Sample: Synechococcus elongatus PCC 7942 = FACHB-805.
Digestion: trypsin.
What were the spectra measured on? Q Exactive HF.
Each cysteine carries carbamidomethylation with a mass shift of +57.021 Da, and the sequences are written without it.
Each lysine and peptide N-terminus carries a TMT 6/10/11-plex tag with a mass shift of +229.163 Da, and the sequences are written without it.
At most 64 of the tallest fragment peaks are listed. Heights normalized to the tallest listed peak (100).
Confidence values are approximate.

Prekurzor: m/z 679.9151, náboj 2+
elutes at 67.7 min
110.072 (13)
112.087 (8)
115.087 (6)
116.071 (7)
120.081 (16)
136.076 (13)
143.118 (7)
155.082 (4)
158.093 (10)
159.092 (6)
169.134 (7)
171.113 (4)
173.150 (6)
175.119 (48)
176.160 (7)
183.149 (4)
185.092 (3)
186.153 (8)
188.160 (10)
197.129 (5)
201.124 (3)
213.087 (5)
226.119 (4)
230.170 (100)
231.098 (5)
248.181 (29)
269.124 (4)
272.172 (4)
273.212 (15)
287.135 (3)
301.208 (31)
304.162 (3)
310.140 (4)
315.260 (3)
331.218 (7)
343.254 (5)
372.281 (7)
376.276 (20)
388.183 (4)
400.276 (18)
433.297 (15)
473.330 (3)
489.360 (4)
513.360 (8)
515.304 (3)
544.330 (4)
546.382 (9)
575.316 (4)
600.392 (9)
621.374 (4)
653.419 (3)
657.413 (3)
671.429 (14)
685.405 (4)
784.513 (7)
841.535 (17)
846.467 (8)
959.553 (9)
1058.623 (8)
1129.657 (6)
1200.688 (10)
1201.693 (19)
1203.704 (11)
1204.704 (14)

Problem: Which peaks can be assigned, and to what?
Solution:
- 175.119: y1 +R
- 304.162: y2 +E
- 575.316: y5 +GLT
- 846.467: y8 +SAL
- 959.553: y9 +L
- 1058.623: y10 +V
- 301.208: b1 +A
- 400.276: b2 +V
- 513.360: b3 +L
- 600.392: b4 +S
- 671.429: b5 +A
- 784.513: b6 +L
- 841.535: b7 +G
- 158.093: y1-NH3
- 287.135: y2-NH3
- 388.183: y3-NH3
- 653.419: b5-H2O
- 273.212: a1
- 372.281: a2
- 112.087: imm R-NH3
- 230.170: cleaved tag

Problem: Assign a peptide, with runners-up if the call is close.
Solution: AVLSALGLTER
Certainty: firm

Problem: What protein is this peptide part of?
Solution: Carboxysome shell protein CcmP (ccmP, Q31QW7), residues 91 to 101.